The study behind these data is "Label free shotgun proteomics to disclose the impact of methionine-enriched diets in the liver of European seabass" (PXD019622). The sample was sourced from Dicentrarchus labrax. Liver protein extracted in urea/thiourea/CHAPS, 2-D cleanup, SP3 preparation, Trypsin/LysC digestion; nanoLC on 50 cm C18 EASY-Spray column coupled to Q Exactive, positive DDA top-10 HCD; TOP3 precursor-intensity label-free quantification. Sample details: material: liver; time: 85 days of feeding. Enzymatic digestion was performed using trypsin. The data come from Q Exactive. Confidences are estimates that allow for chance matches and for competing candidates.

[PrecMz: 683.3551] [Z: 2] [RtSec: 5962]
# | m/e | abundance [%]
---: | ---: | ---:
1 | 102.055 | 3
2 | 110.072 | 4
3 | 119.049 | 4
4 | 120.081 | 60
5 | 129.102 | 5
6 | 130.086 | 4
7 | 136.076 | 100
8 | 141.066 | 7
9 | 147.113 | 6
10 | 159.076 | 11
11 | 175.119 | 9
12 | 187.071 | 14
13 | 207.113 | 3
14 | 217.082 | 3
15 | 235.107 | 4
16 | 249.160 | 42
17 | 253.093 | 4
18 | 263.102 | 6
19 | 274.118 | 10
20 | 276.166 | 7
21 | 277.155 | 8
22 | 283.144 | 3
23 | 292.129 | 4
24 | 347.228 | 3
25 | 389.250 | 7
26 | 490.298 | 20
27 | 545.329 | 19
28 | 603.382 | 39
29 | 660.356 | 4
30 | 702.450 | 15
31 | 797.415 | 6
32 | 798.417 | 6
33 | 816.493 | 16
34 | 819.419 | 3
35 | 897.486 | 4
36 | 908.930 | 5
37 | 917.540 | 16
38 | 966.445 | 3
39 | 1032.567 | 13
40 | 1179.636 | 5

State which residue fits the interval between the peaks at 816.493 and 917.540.
It works out to 101.047, which fits threonine (T) (residue mass 101.048).

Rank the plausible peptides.
GEFDTNVLTLTR
Est. probability: 0.99

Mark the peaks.
102.055 immonium E; 120.081 immonium F; 159.076 a2; 175.119 y1; 187.071 b2; 217.082 internal DT; 235.107 internal FD-CO; 263.102 internal FD; 276.166 y2; 389.250 y3; 490.298 y4; 603.382 y5; 702.450 y6; 816.493 y7; 917.540 y8; 1032.567 y9; 1179.636 y10

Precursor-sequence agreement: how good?
Calculation gives m/z 683.3541, hence an error of +1.5 ppm.

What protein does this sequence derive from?
Fructose-1,6-bisphosphatase 1 (fbp1b, A0A8C4GRA8), residues 5 to 16.

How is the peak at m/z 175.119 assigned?
The signal at m/z 175.119 corresponds to y1, namely the last residue (R), charge 1+.